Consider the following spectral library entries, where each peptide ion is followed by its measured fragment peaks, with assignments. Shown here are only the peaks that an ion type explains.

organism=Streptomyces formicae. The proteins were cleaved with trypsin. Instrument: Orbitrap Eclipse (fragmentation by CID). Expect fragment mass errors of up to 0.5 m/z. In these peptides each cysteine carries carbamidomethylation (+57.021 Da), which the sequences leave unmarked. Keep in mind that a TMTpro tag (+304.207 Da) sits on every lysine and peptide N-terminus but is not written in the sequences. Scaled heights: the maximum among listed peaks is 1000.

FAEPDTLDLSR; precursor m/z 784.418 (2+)
-----
	Masse 375.19 Int. 356 y3
	Masse 424.23 Int. 114 a1
	Masse 452.24 Int. 339 b1
	Masse 523.35 Int. 179 b2
	Masse 652.37 Int. 917 b3
	Masse 704.38 Int. 1000 y6
	Masse 705.26 Int. 132 y6 13C
	Masse 749.29 Int. 254 b4
	Masse 775.42 Int. 334 precursor-H2O++
	Masse 864.45 Int. 875 b5
	Masse 916.46 Int. 844 y8
	Masse 917.51 Int. 114 y8 13C
	Masse 1045.51 Int. 204 y9
	Masse 1078.48 Int. 107 b7
	Masse 1116.56 Int. 458 y10
	Masse 1193.60 Int. 708 b8
	Masse 1194.55 Int. 94 b8 13C
-----
Reliability: 99%

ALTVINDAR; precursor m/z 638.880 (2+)
-----
	Masse 229.09 Int. 18 y2-NH3
	Masse 246.10 Int. 377 y2
	Masse 376.19 Int. 77 b1
	Masse 489.35 Int. 54 b2
	Masse 590.31 Int. 56 b3
	Masse 629.84 Int. 113 precursor-H2O++
	Masse 671.47 Int. 33 b4-H2O
	Masse 689.51 Int. 116 b4
	Masse 788.40 Int. 66 y7
	Masse 802.44 Int. 94 b5
	Masse 901.46 Int. 113 y8
	Masse 916.47 Int. 21 b6
	Masse 1014.56 Int. 21 b7-NH3
	Masse 1031.57 Int. 1000 b7
	Masse 1032.54 Int. 120 b7 13C
	Masse 1102.56 Int. 50 b8
	Masse 1103.69 Int. 19 b8 13C
-----
Reliability: 99%